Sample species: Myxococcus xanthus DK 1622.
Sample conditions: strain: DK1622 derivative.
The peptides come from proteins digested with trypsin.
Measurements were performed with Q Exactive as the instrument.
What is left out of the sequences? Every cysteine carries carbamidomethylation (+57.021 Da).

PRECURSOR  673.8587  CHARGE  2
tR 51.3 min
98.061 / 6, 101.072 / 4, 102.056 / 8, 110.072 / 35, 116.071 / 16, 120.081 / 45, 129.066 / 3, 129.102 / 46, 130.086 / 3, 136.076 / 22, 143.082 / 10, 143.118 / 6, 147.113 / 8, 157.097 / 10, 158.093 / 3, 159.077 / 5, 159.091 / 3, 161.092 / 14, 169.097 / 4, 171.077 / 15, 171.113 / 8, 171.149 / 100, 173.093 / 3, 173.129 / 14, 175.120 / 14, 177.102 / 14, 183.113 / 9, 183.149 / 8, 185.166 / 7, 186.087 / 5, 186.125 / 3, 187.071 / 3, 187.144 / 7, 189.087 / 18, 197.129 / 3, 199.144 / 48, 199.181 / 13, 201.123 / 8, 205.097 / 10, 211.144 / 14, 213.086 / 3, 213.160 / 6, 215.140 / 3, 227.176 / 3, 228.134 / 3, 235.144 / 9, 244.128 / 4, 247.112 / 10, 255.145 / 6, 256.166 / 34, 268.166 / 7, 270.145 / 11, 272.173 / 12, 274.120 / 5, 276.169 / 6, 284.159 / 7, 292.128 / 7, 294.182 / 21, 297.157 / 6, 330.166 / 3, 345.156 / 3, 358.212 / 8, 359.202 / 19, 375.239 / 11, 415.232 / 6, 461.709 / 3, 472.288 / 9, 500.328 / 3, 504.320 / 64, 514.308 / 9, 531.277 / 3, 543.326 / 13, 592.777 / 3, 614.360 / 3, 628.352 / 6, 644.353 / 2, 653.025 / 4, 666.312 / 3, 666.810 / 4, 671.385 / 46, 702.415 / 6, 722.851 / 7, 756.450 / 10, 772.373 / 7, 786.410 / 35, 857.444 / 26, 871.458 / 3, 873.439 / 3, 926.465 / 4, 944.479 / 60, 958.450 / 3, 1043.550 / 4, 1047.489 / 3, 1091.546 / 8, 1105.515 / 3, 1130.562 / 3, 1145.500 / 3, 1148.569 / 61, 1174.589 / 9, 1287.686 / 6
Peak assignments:
int(GA-CO)	101.072
imm F	120.081
int(GA)	129.066
int(VG-CO)	129.102
int(AA)	143.082
int(VG)	157.097
y1-NH3+	158.093
int(SA)	159.077
a2+	171.149
int(LS-CO)	173.129
y1+	175.120
int(GF-CO)	177.102
int(LS-H2O)	183.113
int(AD)	187.071
b2+	199.144
int(LS)	201.123
int(GF)	205.097
y2-NH3+	255.145
b3+	256.166
y2+	272.173
int(GFS-H2O)	274.120
int(GFS)	292.128
y3+	359.202
y4+	472.288
y5+	543.326
y6+	614.360
y7+	671.385
y8+	786.410
y9+	857.444
y10-H2O+	926.465
y10+	944.479
y11+	1091.546
y12-H2O+	1130.562
y12+	1148.569
Best hit: VVGFSADGAALSPR 99%
Modified residues: none
Error: +2.8 ppm
Intensity explained: 57%
Bond coverage: 12 of 13
Measured neutral mass: 1345.703 Da
Stretches of unproven order: none